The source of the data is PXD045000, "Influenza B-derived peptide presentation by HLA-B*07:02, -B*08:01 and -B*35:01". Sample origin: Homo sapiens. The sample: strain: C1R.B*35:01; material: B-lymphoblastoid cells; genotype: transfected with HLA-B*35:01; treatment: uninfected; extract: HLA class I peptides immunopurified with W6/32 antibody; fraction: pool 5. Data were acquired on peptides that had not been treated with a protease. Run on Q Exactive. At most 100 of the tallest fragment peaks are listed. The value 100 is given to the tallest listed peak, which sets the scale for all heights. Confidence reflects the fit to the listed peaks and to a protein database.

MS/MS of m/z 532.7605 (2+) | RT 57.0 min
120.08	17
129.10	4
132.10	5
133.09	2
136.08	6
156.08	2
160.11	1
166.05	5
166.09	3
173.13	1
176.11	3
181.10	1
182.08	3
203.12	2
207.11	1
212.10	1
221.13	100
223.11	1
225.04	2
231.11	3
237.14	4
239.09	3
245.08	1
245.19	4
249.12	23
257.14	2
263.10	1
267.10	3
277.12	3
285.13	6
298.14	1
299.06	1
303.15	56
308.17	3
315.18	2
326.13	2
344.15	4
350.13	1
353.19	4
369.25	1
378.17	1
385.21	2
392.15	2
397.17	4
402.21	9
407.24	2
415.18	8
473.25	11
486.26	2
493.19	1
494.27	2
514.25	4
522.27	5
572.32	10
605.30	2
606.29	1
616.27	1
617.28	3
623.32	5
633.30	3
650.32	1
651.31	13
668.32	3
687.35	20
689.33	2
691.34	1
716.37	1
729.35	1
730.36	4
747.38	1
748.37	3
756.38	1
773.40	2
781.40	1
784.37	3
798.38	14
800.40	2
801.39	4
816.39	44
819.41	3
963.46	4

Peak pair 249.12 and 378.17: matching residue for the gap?
Gap of 129.05 observed, consistent with residue mass 129.04 for glutamate (E).

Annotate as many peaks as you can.
166.09 y1 +F, 303.15 y2 +H, 402.21 y3 +V, 473.25 y4 +A, 572.32 y5 +V, 687.35 y6 +D, 816.39 y7 +E, 963.46 y8 +F, 249.12 b2 +TF, 378.17 b3 +E, 493.19 b4 +D, 285.13 y2-H2O, 798.38 y7-H2O, 231.11 b2-H2O, 221.13 a2, 237.14 int(VH), 245.08 int(ED), 277.12 int(FE), 308.17 int(AVH), 326.13 int(EDV-H2O), 344.15 int(EDV), 385.21 int(DVAV), 392.15 int(FED), 407.24 int(VAVH), 415.18 int(EDVA)

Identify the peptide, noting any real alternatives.
1. TFEDVAVHF: 0.99

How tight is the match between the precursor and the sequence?
Theoretical m/z 532.7560; mass error +8.4 ppm.

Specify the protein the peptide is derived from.
Zinc finger protein 154 (ZNF154, Q13106), residues 15 to 23 (shared; other genes: 1).

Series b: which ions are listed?
b2, b3 and b4.